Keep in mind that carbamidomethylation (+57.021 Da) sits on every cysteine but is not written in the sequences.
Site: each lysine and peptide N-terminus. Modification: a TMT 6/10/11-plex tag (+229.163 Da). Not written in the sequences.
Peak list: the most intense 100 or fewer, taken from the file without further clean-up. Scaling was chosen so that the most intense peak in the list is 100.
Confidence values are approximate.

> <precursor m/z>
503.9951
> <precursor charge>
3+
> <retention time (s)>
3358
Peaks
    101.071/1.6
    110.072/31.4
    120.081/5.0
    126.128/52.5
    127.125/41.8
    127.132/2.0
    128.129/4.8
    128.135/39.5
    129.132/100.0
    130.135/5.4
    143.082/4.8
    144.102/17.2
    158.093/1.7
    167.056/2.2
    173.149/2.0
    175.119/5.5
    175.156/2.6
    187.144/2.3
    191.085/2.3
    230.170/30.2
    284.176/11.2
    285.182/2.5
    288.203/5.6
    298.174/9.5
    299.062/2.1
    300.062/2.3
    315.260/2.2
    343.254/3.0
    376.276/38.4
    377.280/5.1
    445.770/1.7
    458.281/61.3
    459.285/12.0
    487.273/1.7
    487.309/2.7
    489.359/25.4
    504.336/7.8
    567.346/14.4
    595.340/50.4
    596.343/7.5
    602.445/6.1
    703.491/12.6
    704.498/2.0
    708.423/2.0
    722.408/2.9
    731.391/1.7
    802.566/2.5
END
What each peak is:
376.276,y(1)
489.359,y(2)
602.445,y(3)
703.491,y(4)
802.566,y(5)
343.254,b(1)
458.281,b(2)
595.340,b(3)
298.174,b(3)++
708.423,b(4)
445.770,b(6)-H2O++
315.260,a(1)
567.346,a(3)
110.072,immonium H
230.170,cleaved tag
126.128,reporter ion
127.125,reporter ion
127.132,reporter ion
128.129,reporter ion
128.135,reporter ion
129.132,reporter ion
130.135,reporter ion
377.280,y(1) iso1
459.285,b(2) iso1
596.343,b(3) iso1
704.498,y(4) iso1
Proposed peptide: LDHIVTIIK (99%)
Chemical formula: C65[13C]8H126N14[15N]2O17; Calculated mass: 1508.9696 Da; Precursor error: -4.1 ppm; Explained intensity: 87%; Bond coverage: 8 of 8; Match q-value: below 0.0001; Protein match: type I protein arginine methyltransferase (prmt1, F1R3J9); Residues: 112-120; Species: Danio rerio; Measured neutral mass: 1508.963 Da

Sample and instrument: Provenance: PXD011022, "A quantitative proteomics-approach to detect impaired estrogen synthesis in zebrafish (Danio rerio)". The sample under study is from Danio rerio. The sample: material: testis; time: 21 days exposure. The protease here was trypsin. The spectra were recorded on Q Exactive.